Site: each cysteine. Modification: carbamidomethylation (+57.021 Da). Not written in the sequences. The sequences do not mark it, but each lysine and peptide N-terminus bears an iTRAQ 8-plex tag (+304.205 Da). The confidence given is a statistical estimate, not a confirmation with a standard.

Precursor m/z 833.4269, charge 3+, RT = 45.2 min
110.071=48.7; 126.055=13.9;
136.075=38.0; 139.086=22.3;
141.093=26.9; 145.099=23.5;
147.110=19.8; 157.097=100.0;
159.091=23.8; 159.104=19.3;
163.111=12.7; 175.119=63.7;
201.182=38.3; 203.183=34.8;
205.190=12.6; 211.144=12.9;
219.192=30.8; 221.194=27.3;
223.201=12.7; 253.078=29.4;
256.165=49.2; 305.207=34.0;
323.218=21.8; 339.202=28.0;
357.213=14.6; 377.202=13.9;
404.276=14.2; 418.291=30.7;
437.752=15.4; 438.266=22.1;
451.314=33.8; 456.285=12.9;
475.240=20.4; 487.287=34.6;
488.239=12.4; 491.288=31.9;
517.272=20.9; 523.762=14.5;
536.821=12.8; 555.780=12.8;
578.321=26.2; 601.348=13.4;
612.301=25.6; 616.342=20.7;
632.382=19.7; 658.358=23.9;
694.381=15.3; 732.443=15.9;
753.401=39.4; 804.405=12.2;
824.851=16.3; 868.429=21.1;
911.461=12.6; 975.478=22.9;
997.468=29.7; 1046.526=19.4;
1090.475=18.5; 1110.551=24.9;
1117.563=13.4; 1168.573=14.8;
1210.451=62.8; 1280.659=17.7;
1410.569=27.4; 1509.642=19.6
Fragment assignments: 175.119 = y1 +R, 475.240 = y4 +GGW, 612.301 = y5 +H, 911.461 = y7 +WI, 1168.573 = y10 +GAE, 437.752 = b5++, 487.287 = b6++ +V, 536.821 = b7++ +V, 601.348 = b8++ +E, 694.381 = b10++ +EG, 110.071 = H immonium, 159.091 = W immonium
ID: RQEGVVVEEGAEWIHGGWR, 99%
PTMs: only the fixed ones
Chemical formula: C104[13C]7H168N33[15N]O32
Calculated monoisotopic mass: 2497.2769 Da
Precursor mass error: -7.2 ppm
Bonds covered: 10 of 18
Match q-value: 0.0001
Source protein: Putative peroxisomal N(1)-acetyl-spermine/spermidine oxidase-like isoform X1 (C7M84_021663, A0A423U8D3)
Organism: Penaeus vannamei
Observed mass: 2497.259 Da
Peptide ends: one end was not made by the enzyme

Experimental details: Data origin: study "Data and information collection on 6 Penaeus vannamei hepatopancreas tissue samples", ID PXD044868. Sample organism: Penaeus vannamei. The sample: material: hepatopancreas; treatment: white spot syndrome virus infection; time: 12 h post infection. Protease for the digest: trypsin. Data were collected on Q Exactive HF.